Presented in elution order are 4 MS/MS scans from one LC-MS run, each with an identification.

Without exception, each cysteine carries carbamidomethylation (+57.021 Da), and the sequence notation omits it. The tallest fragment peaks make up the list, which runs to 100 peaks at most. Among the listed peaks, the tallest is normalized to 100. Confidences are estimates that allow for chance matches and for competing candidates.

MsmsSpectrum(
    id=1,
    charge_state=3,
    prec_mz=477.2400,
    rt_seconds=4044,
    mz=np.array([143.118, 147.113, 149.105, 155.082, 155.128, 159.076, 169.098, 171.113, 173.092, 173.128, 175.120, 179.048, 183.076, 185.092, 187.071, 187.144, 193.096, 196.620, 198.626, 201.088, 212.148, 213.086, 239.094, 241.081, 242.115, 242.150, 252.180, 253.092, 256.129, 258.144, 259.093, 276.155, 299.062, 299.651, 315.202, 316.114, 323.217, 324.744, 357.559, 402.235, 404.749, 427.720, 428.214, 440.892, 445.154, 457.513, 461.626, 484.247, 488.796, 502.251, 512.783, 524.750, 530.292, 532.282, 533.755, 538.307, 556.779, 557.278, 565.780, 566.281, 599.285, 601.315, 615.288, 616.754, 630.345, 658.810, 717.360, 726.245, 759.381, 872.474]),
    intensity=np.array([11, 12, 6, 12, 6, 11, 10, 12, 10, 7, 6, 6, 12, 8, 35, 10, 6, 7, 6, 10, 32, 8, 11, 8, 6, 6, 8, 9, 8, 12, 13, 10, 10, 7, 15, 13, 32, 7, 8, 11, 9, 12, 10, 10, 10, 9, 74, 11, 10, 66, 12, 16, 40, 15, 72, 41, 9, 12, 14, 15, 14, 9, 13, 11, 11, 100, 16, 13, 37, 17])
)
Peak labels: 147.113 y1, 276.155 y2, 502.251 y4, 630.345 y5, 759.381 y6, 872.474 y7, 565.780 y9 2+, 658.810 y11 2+, 171.113 b2, 258.144 y2-H2O, 484.247 y4-H2O, 556.779 y9-H2O 2+, 557.278 y9-NH3 2+, 143.118 a2, 316.114 int. GEE, 445.154 int. GEEE, 566.281 y9 2+ iso1
Proposed peptide: IGEEEIQ(deam)KPEEK (confident, 99%)
Monoisotopic mass: 1428.6984 Da; Bonds covered: 9 of 11; Taxon: Homo sapiens; Residues whose order the peaks leave open: P9-E10

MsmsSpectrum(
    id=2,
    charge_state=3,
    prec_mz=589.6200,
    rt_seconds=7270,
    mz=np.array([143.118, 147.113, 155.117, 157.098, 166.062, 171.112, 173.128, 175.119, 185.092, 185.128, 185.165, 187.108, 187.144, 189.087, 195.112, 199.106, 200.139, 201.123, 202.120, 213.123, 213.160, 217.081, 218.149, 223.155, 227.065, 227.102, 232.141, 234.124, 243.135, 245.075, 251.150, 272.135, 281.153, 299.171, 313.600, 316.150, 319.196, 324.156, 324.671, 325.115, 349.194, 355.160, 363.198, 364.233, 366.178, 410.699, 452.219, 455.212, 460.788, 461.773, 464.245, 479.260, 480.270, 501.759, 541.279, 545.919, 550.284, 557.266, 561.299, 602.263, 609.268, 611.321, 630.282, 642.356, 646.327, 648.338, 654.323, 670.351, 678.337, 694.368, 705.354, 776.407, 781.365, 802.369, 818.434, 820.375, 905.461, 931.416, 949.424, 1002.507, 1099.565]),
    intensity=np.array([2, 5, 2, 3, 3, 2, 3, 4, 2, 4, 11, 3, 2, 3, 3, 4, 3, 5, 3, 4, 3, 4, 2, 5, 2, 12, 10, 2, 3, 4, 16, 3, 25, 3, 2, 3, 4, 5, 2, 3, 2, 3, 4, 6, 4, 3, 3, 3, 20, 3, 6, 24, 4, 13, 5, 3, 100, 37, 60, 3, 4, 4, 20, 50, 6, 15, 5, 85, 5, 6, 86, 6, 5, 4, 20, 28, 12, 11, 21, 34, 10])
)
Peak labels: 175.119 y1, 363.198 y3, 464.245 y4, 561.299 y5, 281.153 y5 2+, 648.338 y6, 324.671 y6 2+, 820.375 y8, 949.424 y9, 251.150 b2, 364.233 b3, 479.260 b4, 705.354 b6, 818.434 b7, 802.369 y8-H2O, 931.416 y9-H2O, 223.155 a2, 366.178 int. HID, 455.212 int. IDPE
Proposed peptide: IHIDPEIQ(deam)DGSPTTSR (probable, 90%)
Monoisotopic mass: 1765.8483 Da; Bonds covered: 11 of 15; Taxon: Homo sapiens; Residues whose order the peaks leave open: I1-H2, P5-E6, D9-G10, T14-S15

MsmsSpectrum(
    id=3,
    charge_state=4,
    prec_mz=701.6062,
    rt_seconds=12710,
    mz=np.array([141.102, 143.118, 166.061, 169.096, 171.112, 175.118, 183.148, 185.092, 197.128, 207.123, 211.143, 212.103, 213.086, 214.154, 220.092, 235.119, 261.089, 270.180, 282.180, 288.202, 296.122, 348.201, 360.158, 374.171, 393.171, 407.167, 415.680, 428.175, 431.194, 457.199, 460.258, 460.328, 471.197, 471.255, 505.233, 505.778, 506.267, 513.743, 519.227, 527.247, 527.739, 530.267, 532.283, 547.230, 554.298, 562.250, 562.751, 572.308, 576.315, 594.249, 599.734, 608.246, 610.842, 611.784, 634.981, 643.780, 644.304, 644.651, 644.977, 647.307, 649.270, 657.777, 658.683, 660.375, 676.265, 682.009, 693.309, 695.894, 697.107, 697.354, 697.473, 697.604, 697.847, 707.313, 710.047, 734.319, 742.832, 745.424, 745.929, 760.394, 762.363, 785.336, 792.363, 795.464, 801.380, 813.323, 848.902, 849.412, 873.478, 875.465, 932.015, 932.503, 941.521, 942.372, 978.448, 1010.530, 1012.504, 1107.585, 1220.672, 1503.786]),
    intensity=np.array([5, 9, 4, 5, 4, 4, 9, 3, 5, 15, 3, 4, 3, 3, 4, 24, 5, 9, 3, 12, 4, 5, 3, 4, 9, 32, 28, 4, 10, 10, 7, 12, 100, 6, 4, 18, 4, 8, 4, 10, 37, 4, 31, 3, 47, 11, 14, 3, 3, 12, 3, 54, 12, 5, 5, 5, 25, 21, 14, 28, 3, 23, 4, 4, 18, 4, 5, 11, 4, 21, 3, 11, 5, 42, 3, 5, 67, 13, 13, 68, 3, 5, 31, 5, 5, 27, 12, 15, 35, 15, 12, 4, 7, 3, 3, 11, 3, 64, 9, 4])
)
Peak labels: 175.118 y1, 532.283 y6, 647.307 y7, 760.394 y8, 873.478 y9, 1010.530 y10, 505.778 y10 2+, 1107.585 y11, 554.298 y11 2+, 1220.672 y12, 610.842 y12 2+, 660.375 y13 2+, 695.894 y14 2+, 745.424 y15 2+, 710.047 y20 3+, 849.412 y23 3+, 547.230 b4, 676.265 b5, 813.323 b6, 407.167 b6 2+, 942.372 b7, 608.246 b9 2+, 657.777 b10 2+, 707.313 b11 2+, 742.832 b12 2+, 792.363 b13 2+, 848.902 b14 2+, 644.304 b16 3+, 682.009 b17 3+, 519.227 b8-H2O 2+, 599.734 b9-NH3 2+, 649.270 b10-NH3 2+, 734.319 b12-NH3 2+, 785.336 a6, 697.107 precursor-H2O 4+, 697.354 precursor-NH3 4+, 143.118 int. VA-CO, 171.112 int. VA, 183.148 int. LP-CO, 207.123 int. PH-CO, 211.143 int. LP, 235.119 int. PH, 270.180 int. VVA, 348.201 int. LPH, 576.315 int. PHILD, 697.604 precursor-NH3 4+ iso1, 745.929 y15 2+ iso1
Proposed peptide: RTCEEHQ(deam)LCVVAVLPHILDTGAAGR (confident, 99%)
Monoisotopic mass: 2802.3905 Da; Bonds covered: 17 of 24; Taxon: Homo sapiens; Residues whose order the peaks leave open: R1-T2, C3-E4, L8-C9, T20-G24

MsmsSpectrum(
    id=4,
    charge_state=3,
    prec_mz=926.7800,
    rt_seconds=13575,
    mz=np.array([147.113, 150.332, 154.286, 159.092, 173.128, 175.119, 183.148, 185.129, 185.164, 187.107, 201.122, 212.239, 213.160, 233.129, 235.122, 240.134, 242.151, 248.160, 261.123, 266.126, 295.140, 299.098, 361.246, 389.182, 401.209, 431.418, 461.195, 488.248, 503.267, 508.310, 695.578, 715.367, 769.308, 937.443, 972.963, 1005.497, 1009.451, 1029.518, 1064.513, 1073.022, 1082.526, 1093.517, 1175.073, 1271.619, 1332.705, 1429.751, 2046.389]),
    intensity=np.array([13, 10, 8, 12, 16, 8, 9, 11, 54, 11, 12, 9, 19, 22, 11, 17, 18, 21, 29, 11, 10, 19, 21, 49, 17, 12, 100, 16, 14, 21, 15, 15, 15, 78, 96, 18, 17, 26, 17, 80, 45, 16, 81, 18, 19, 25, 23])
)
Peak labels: 147.113 y1, 248.160 y2, 361.246 y3, 508.310 y4, 1082.526 y10, 1332.705 y12, 1429.751 y13, 715.367 y13 2+, 937.443 y18 2+, 972.963 y19 2+, 1029.518 y20 2+, 1073.022 y21 2+, 1175.073 y23 2+, 1064.513 y10-H2O, 299.098 b4-H2O, 173.128 int. SI-CO, 185.129 int. IA, 201.122 int. SI, 242.151 int. IAG
Proposed peptide: GN(deam)SGLGFSIAGGTDNPHIGDDSSIFITK (probable, 90%)
Monoisotopic mass: 2777.3144 Da; Bonds covered: 12 of 27; Taxon: Homo sapiens; Residues whose order the peaks leave open: G1-L5, G6-F7, G11-N15, H17-I18, G19-I24

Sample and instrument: Sample source (organism): Homo sapiens. SILAC arginine labelling, urea lysis, 1:1 mixing, Lys-C and trypsin digestion, HILIC peptide fractionation, nano reversed-phase C18 50 cm column LC-MS/MS on a Q Exactive, Top10 data-dependent acquisition. Experimental condition: strain: U2OS; material: whole cell lysate; method: SILAC (light vs heavy arginine), Q Exactive Top10 DDA. Proteins were subjected to digestion with trypsin. Fragmentation = HCD.